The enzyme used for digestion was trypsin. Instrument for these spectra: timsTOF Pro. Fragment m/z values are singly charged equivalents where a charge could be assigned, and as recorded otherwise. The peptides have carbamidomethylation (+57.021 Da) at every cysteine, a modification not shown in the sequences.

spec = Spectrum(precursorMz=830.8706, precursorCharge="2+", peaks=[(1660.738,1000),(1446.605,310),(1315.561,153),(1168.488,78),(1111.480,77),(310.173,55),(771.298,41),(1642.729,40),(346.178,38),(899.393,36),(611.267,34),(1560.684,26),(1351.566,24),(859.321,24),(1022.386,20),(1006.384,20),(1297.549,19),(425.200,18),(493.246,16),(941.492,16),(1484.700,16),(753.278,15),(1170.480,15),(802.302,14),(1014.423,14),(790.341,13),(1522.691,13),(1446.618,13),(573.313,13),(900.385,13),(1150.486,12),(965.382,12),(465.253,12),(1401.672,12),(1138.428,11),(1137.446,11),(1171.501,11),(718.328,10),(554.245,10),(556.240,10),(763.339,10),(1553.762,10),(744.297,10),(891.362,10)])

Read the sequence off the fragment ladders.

With m/z 830.8706 and charge 2+, the precursor has a neutral mass of 1659.727 Da.

y ions in order from the C-terminus, measured from water plus a proton (19.018):
y2 310.173: +291.155 = a gap (could be K + Y, in either order)
y3 425.200: +115.027 = D
y4 554.245: +129.045 = E
y5 611.267: +57.022 = G
y6 771.298: +160.031 = C(+57.02)
y7 899.393: +128.095 = K
y8 1014.423: +115.030 = D
y9 1111.480: +97.057 = P
y10 1168.488: +57.008 = G
y11 1315.561: +147.073 = F
y12 1446.605: +131.044 = M
MH+ exceeds the last y ion by 214.13, corresponding to a gap (could be L/I + T, in either order)

b ladder as read from the N-terminus, with a proton (1.007) as the base:
b(n) 346.178: +345.171 = a gap, not read here
b(n) 493.246: +147.068 = F
b(n) 1351.566: +858.320 = a gap, not read here
From the final b ion to the whole peptide (MH+ minus water): 291.16 = a gap (could be K + Y, in either order)

From these steps alone: <gap 214.13>MFGPDKCGED<gap 291.155>.

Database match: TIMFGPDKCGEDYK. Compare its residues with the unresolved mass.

Gap 214.13 -> TI (214.132)
Gap 291.155 -> YK (291.158)
Whole peptide: calculated 1659.727 Da, measured 1659.727.

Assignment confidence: almost certain
Peak labels: prec (1660.738); y12 (1446.605); y11 (1315.561); y10 (1168.488); y9 (1111.480); y2 (310.173); y6 (771.298); b3 (346.178); y7 (899.393); y5 (611.267); b12 (1351.566); y11-H2O (1297.549); y3 (425.200); b4 (493.246); y6-H2O (753.278); y8 (1014.423); y10-H2O (1150.486); a4 (465.253); y4 (554.245); y9^2+ (556.240)